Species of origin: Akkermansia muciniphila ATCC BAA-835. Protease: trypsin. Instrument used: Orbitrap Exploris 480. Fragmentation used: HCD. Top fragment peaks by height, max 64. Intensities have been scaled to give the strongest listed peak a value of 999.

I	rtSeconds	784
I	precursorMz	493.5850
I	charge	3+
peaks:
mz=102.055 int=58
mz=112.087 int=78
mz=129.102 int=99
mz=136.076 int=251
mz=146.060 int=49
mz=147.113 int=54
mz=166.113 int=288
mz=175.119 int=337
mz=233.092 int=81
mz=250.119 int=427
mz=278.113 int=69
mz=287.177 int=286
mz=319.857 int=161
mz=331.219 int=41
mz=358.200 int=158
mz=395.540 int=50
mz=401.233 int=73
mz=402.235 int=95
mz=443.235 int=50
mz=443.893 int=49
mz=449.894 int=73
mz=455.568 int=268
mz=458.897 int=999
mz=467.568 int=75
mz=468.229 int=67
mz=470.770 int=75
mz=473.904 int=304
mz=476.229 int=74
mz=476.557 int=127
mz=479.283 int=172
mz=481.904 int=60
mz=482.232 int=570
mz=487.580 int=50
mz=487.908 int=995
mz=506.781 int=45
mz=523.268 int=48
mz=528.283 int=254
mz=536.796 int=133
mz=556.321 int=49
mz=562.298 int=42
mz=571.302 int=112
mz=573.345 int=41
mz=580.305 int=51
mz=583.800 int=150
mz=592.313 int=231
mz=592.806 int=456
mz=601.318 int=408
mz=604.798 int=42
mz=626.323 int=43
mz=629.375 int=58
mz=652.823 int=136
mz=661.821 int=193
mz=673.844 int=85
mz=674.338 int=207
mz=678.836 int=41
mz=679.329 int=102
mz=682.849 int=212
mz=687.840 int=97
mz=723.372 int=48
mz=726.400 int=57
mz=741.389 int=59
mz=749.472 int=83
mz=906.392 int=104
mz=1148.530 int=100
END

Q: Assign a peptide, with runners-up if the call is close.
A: NYEDRVELERR (99%)

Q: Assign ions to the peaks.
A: 102.055 is imm E, 112.087 is imm R-NH3, 136.076 is imm Y, 166.113 is y2^2, 175.119 is y1, 250.119 is a2, 278.113 is b2, 287.177 is y4^2, 331.219 is y2, 358.200 is y8^3, 401.233 is y6^2, 443.235 is y3-NH3, 455.568 is y10^3, 470.770 is y7-NH3^2, 479.283 is y7^2, 487.580 is prec-H2O^3, 487.908 is prec-NH3^3, 528.283 is y8-NH3^2, 536.796 is y8^2, 556.321 is y4-NH3, 573.345 is y4, 592.313 is y9-H2O^2, 592.806 is y9-NH3^2, 601.318 is y9^2, 673.844 is y10-H2O^2, 674.338 is y10-NH3^2, 682.849 is y10^2, 906.392 is b7, 1148.530 is b9